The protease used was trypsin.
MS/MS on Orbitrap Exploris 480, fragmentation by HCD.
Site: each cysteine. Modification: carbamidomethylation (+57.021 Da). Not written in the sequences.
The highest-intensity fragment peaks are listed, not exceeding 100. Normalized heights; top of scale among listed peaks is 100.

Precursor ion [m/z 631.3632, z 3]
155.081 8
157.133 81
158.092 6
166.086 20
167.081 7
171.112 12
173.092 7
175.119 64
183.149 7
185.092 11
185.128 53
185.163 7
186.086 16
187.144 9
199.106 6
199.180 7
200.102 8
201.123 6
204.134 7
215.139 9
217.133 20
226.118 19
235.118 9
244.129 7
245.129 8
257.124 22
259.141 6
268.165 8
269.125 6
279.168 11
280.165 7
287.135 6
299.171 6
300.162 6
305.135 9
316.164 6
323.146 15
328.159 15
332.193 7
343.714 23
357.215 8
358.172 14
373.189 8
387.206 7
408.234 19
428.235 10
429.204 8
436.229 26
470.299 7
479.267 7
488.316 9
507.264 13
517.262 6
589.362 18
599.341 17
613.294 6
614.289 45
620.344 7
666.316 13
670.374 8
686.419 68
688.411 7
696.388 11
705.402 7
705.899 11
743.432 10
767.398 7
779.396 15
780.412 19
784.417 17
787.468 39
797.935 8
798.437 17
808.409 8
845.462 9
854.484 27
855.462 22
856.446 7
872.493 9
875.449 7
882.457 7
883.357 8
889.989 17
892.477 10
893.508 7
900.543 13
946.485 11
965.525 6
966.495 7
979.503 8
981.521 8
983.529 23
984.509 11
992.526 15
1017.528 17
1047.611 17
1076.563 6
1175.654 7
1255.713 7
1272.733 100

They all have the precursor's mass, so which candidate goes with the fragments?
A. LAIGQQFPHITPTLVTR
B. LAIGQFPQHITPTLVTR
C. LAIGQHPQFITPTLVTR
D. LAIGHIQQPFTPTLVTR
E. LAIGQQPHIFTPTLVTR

C
Count of matched b and y ions: 14 for A, 14 for B, 17 for C, 10 for D and 13 for E.

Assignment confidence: almost certain
Peak identities:
1272.733 → y11
157.133 → a2
686.419 → y6
175.119 → y1
185.128 → b2
787.468 → y7
854.484 → y15++
436.229 → internal-IGQH
343.714 → y6++
226.118 → internal-PQ
589.362 → y5
1047.611 → y9
889.989 → y16++
186.086 → internal-GQ
323.146 → internal-GQH
992.526 → b9
900.543 → y8
171.112 → internal-IG
705.899 → y12++ iso1
696.388 → y12-H2O++
488.316 → y4
215.139 → internal-IT
845.462 → b8
187.144 → internal-IT-CO
235.118 → internal-HP
373.189 → internal-PQF
797.935 → y14++
620.344 → b6
705.402 → y12++
1255.713 → y11-NH3
201.123 → internal-VT
199.106 → internal-TP
158.092 → y1-NH3
299.171 → internal-IGQ
259.141 → y2-NH3